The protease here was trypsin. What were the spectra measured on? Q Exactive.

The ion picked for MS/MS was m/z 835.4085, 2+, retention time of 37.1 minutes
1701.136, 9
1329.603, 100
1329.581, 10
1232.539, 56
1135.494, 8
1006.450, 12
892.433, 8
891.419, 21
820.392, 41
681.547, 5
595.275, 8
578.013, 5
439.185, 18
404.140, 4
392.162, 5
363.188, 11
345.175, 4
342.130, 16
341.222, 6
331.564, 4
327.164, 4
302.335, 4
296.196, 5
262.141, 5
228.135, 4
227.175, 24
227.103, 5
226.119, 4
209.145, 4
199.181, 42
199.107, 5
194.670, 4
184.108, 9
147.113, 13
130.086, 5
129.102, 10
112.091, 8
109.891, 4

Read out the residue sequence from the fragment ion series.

Precursor (2+) at m/z 835.4085: neutral mass 1668.802 Da.

y series read C-terminus first; origin at water plus a proton (19.018):
y1 147.113: +128.095 = K
y2 262.141: +115.028 = D
y3 363.188: +101.047 = T
y5 595.275: +232.087 = a mass that would fit M + T
y7 820.392: +225.117 = a mass that would fit P + Q
y8 891.419: +71.027 = A
y9 1006.450: +115.031 = D
y10 1135.494: +129.044 = E
y11 1232.539: +97.045 = P
y12 1329.603: +97.064 = P
Step from the final y ion to the whole peptide (MH+): 340.21 = a gap, left open

From the N-terminus, the b series, with one proton (1.007) as its origin:
b2 227.175: +226.168 = possibly L/I + L/I
b3 341.222: +114.047 = N

These steps get as far as [gap 226.168]NPPEDA[gap 225.117][gap 232.087]TDK, leaving the gaps open.

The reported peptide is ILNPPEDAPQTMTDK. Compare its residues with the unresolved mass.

The gap of 226.168 is IL, calculated 226.168.
The gap of 225.117 is PQ, calculated 225.111.
The gap of 232.087 is TM, calculated 232.088.
The whole peptide comes to 1668.803 Da, against 1668.802 measured.

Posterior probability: 99%
Annotation: 147.113 is y1, 262.141 is y2, 363.188 is y3, 595.275 is y5, 820.392 is y7, 891.419 is y8, 1006.450 is y9, 1135.494 is y10, 1232.539 is y11, 1329.603 is y12, 227.175 is b2, 341.222 is b3, 129.102 is y1-H2O, 130.086 is y1-NH3, 345.175 is y3-H2O, 199.181 is a2, 199.107 is internal PE-CO, 226.119 is internal PQ, 227.103 is internal PE, 228.135 is internal LN, 327.164 is internal PQT, 342.130 is internal PED, 439.185 is internal PPED